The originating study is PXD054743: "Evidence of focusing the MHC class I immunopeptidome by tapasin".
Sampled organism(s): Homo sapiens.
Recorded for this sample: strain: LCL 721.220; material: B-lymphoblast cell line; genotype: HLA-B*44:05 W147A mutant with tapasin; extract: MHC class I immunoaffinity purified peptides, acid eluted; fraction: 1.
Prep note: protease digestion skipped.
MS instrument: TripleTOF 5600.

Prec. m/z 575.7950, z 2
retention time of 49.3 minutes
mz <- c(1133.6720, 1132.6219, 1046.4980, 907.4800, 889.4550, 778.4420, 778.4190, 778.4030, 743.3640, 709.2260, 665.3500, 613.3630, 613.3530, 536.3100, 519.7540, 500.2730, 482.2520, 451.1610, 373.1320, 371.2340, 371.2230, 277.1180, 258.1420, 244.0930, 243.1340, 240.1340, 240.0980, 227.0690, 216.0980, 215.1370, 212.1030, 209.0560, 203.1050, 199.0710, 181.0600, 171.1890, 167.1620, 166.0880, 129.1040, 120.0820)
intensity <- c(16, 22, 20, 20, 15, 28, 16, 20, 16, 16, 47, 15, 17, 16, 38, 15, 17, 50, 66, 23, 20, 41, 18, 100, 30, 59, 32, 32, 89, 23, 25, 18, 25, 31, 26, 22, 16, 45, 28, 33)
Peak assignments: y1 +F (166.0880), y4 +KLE (536.3100), y5 +E (665.3500), y6 +I (778.4420), y7 +E (907.4800), b2 +NE (244.0930), b3 +E (373.1320), b6 +IEK (743.3640), y2-H2O (277.1180), y7-H2O (889.4550), b2-NH3 (227.0690), a2 (216.0980), int(EI) (243.1340), int(EIEK) (500.2730), F immonium (120.0820)
ID: NEEIEKLEF
Match confidence: strong, 90%
Monoisotopic mass: 1149.5554 Da; Precursor error: +17.4 ppm; Intensity explained: 49%; Cleavages seen: 6 of 8; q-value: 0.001; Protein: A-kinase anchor protein 9 (AKAP9, Q99996); Protein positions: 2143-2151; Protein's organism: Homo sapiens; Order not shown by the fragments: N1-E2, L7-E8